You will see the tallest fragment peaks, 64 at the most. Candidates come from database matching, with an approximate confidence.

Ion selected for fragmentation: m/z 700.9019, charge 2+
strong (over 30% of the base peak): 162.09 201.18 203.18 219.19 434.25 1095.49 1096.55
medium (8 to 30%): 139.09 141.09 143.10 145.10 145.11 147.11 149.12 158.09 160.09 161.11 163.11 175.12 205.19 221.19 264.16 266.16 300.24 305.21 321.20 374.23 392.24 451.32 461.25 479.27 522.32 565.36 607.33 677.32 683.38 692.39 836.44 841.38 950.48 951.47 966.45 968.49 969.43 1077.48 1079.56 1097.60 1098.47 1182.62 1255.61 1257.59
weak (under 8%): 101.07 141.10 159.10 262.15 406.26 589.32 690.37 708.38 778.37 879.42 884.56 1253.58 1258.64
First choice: (itraq8)-SSQTQNK(itraq8) (90%)
Molecular formula: C44[13C]14H101N17[15N]2O20 | Precursor mass error: +0.8 ppm | Matched intensity: 14% | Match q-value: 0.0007 | Precursor neutral mass: 1399.789 Da | Residues the ladder does not order: none
Interpreted peaks: 451.32 (y1+), 565.36 (y2+), 392.24 (b1+), 479.27 (b2+), 607.33 (b3+), 708.38 (b4+), 836.44 (b5+), 950.48 (b6+), 589.32 (b3-H2O+), 690.37 (b4-H2O+), 692.39 (parent-NH3++), 101.07 (imm(Q)), 305.21 (whole tag)
Likely co-fragmented peptide: (itraq8)-ESTTSEQSAR [z=2] - 175.12 (y1+), 677.32 (y6+), 778.37 (y7+), 879.42 (y8+), 966.45 (y9+)

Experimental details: Sample: Homo sapiens. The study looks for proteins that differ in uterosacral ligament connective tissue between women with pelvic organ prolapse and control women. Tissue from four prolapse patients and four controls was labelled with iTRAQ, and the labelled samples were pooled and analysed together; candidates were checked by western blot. Recorded for this sample: material: uterosacral ligament connective tissue. Protease for the digest: trypsin. The mass spectrometer used for acquisition was Q Exactive.